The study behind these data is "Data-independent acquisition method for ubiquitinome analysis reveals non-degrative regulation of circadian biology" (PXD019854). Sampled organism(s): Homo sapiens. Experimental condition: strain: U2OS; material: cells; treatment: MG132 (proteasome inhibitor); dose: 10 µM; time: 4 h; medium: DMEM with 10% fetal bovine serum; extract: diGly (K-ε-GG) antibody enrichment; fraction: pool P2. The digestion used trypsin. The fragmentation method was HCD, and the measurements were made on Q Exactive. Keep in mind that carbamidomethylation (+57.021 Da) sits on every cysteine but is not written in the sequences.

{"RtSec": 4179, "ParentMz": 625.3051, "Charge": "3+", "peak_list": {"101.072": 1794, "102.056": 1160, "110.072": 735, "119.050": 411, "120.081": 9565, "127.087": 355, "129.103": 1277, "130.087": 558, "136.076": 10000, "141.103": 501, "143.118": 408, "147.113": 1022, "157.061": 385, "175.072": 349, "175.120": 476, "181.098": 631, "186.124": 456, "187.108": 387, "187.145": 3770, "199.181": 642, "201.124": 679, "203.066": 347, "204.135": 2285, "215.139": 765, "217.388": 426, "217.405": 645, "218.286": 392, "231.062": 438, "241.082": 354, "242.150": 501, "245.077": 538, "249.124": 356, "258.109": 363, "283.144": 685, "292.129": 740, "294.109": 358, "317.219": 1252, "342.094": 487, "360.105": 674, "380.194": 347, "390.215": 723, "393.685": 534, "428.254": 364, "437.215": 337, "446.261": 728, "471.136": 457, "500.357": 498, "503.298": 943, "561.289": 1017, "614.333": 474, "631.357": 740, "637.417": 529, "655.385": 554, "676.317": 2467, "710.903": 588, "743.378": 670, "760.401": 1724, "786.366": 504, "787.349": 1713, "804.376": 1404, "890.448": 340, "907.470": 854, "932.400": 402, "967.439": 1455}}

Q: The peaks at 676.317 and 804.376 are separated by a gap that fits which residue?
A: The match is glutamine (Q): gap 128.059, residue mass 128.059.

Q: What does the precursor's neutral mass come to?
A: With 1.00728 as the proton mass, (m/z − 1.00728) × 3 = 1872.893 Da.

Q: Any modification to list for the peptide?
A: Yes. Reportable: a diglycine remnant of ubiquitin on K1.

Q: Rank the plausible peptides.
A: K[+114.0429]FLQEFYQDDELGK [very high]

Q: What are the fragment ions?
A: immonium Q (101.072), immonium E (102.056), immonium F (120.081), y1-H2O (129.103), y1-NH3 (130.087), immonium Y (136.076), y1 (147.113), y2-H2O (186.124), y2-NH3 (187.108), int DD-CO (203.066), y2 (204.135), int DD (231.062), int LQ (242.150), int DE (245.077), int QE (258.109), int YQ (292.129), y3 (317.219), int DDE-H2O (342.094), int DDE (360.105), b2 (390.215), y7-H2O++ (393.685), y4-H2O (428.254), y4 (446.261), b3 (503.298), y5 (561.289), b4-NH3 (614.333), b4 (631.357), y6 (676.317), b5-NH3 (743.378), b5 (760.401), y7-H2O (786.366), y7-NH3 (787.349), y7 (804.376), b6-NH3 (890.448), b6 (907.470), y8 (967.439)

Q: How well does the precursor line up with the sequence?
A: With a calculated m/z of 625.3037, the error comes to +2.2 ppm.

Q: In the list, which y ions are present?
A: y1, y2, y3, y4, y5, y6, y7 and y8.